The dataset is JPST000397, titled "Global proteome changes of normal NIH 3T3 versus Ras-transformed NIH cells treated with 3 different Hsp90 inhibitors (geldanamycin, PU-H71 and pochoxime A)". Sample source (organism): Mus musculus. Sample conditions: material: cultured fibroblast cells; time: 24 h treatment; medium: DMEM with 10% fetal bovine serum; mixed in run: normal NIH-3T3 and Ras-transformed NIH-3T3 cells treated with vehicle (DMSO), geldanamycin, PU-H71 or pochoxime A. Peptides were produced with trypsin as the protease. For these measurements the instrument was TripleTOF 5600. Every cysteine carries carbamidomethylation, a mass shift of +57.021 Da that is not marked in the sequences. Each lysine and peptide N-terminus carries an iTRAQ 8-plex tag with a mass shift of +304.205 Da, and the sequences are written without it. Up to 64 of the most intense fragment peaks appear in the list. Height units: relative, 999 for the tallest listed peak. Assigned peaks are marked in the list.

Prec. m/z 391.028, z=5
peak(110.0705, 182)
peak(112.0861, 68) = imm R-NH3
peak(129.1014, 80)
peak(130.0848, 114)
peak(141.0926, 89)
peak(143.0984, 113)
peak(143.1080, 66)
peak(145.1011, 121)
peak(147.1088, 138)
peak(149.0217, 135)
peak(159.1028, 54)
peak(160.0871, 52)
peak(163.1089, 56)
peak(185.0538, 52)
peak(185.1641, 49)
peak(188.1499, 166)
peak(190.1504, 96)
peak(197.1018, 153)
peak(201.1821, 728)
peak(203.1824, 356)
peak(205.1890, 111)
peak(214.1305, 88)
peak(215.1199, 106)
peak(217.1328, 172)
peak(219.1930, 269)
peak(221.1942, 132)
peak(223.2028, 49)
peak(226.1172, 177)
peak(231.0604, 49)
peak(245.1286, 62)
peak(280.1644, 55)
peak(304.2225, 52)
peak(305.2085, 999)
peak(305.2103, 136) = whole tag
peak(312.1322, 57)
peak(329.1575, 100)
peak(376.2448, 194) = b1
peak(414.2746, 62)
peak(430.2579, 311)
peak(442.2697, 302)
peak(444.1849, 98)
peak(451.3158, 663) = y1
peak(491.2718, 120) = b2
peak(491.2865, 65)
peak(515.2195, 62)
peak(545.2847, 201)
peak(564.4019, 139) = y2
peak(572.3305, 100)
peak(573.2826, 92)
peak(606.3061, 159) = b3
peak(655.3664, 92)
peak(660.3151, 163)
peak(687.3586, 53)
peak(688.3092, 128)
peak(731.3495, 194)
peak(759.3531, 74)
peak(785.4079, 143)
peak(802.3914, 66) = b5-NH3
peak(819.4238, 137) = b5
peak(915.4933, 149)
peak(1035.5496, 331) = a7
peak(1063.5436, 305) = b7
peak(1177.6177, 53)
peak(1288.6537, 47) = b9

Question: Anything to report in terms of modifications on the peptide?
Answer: No, there is none to report.

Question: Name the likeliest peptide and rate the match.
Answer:
  ADDGRPFPQVIK (confidence 99%)

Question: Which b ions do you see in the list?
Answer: b1, b2, b3, b5, b7 and b9.

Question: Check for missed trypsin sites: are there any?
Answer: Count: 0.

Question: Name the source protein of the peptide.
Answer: Fructose-bisphosphate aldolase A (Aldoa, P05064), residues 88 to 99 (shared; other genes: 1).